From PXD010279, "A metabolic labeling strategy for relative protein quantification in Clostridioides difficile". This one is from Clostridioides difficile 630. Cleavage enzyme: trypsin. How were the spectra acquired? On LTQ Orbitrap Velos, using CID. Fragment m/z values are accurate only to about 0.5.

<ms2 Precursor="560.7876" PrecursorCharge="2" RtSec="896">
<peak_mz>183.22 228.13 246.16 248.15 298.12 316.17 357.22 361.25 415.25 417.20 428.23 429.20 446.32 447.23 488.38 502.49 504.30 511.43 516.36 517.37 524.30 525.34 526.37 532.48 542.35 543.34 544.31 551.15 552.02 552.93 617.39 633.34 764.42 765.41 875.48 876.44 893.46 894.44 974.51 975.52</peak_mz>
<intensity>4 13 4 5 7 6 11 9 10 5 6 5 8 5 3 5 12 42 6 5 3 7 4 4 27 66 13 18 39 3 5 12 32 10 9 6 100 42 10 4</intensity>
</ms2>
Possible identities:
* VKEMESNGVK: confident
Modified residues: none; Elemental formula: C46H81N13O17S; Calculated monoisotopic mass: 1119.5594 Da; Intensity explained: 60%; Backbone bonds with an ion: 8 of 9; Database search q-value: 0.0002; Protein match: Aminotransferase (aspC, Q18CJ7); Organism: Clostridioides difficile; Precursor neutral mass: 1119.561 Da
Assigned peaks:
246.16: y2
417.20: y4
504.30: y5
633.34: y6
764.42: y7
893.46: y8
511.43: y9^2+
228.13: b2
357.22: b3
488.38: b4
617.39: b5
875.48: b8
974.51: b9
552.02: parent-18^2+
765.41: y7 13C
894.44: y8 13C
975.52: b9 13C